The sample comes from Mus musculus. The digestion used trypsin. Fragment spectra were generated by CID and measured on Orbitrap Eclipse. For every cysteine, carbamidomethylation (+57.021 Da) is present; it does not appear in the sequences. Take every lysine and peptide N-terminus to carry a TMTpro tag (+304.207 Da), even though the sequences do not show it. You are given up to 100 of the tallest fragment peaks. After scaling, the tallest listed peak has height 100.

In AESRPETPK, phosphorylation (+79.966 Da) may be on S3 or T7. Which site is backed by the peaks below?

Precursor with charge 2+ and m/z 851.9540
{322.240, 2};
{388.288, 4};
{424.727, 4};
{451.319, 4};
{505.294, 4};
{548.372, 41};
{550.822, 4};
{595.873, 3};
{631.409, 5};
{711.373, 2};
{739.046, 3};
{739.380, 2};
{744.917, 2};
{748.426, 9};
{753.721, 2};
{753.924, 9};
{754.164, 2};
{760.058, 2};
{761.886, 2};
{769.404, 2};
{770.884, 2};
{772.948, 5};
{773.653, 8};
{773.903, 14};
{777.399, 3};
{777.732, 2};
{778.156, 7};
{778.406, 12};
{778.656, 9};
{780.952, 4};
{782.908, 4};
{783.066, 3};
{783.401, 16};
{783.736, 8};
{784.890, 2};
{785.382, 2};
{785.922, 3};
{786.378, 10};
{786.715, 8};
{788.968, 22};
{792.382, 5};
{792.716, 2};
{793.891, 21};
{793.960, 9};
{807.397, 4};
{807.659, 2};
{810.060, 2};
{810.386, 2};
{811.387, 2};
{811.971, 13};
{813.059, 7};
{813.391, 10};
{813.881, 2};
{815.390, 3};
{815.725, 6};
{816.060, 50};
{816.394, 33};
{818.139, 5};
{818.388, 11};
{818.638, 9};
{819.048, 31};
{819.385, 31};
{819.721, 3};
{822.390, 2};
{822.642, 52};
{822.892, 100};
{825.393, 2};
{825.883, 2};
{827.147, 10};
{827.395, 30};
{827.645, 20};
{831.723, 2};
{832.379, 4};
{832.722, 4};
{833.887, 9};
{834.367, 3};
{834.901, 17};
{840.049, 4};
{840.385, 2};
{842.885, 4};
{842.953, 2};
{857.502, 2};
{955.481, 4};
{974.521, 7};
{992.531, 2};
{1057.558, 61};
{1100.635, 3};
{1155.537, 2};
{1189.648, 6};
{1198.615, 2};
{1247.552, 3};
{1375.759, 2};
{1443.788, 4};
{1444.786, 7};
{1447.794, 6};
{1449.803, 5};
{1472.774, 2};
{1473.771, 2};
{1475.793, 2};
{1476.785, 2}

Assigned site T7: AESRPET(ph)PK. The site that agrees with b4+ at 748.426, y5+ at 955.481 and b6+ at 974.521 is T7 and not S3.

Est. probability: 99%
Marked peaks: 451.319 is y1+; 505.294 is b2+; 548.372 is y2+; 550.822 is y7-H3PO4++; 631.409 is y3-H3PO4+; 711.373 is y3-H2O+; 748.426 is b4+; 842.953 is parent-H2O++; 857.502 is y5-H3PO4+; 955.481 is y5+; 974.521 is b6+; 1057.558 is b7-H3PO4+; 1100.635 is y7-H3PO4+; 1155.537 is b7+; 1198.615 is y7+